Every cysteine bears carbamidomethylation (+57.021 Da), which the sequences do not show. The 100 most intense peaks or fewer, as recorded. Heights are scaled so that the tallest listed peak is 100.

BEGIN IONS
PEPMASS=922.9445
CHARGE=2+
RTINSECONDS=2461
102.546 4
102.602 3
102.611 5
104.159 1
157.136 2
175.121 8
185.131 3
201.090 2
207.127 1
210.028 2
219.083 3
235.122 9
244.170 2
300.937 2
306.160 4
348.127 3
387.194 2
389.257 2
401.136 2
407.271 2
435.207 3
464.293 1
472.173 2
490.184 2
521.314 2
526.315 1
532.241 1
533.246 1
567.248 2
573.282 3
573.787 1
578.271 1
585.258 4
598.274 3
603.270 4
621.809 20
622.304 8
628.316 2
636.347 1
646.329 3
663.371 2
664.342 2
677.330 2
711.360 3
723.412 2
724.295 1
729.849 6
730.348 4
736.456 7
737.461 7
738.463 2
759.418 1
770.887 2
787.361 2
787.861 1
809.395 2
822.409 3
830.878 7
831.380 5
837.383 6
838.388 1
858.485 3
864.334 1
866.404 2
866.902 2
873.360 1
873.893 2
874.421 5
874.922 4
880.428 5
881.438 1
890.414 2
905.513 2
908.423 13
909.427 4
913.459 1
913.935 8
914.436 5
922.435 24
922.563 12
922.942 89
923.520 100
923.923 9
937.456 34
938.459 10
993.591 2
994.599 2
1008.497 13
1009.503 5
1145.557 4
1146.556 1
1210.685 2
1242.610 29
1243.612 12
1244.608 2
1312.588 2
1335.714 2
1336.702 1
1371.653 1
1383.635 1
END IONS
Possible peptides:
#1 LASDSEPHAPELYMER 99%
Modified residues: none
Error: +18.1 ppm
Bonds covered: 13 of 15
Organism: Carnobacterium divergens
Precursor neutral mass: 1843.874 Da
Stretches of unproven order: P10-E11, M14-E15
Assignments: 175.121 is y_1, 435.207 is y_3, 598.274 is y_4, 711.360 is y_5, 937.456 is y_7, 1008.497 is y_8, 1145.557 is y_9, 573.282 is y_9^2, 1242.610 is y_10, 621.809 is y_10^2, 1371.653 is y_11, 729.849 is y_12^2, 787.361 is y_13^2, 830.878 is y_14^2, 866.404 is y_15^2, 185.131 is b_2, 387.194 is b_4, 603.270 is b_6, 837.383 is b_8, 908.423 is b_9, 677.330 is y_11-H2O^2, 585.258 is b_6-H2O, 890.414 is b_9-H2O, 157.136 is a_2, 244.170 is a_3, 809.395 is a_8, 880.428 is a_9, 913.935 is parent-H2O^2, 922.942 is parent^2, 207.127 is int PH-CO, 235.122 is int PH, 306.160 is int PHA, 573.787 is y_9^2 13C, 730.348 is y_12^2 13C, 787.861 is y_13^2 13C, 831.380 is y_14^2 13C, 838.388 is b_8 13C, 866.902 is y_15^2 13C, 881.438 is a_9 13C, 909.427 is b_9 13C, 914.436 is parent-H2O^2 13C, 938.459 is y_7 13C, 1009.503 is y_8 13C, 1146.556 is y_9 13C, 1243.612 is y_10 13C, 1244.608 is y_10 13C2

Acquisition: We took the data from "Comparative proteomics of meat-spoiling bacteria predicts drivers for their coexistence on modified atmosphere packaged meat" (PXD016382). The enzyme used for digestion was trypsin. Instrument: Q Exactive HF-X; fragmentation: HCD.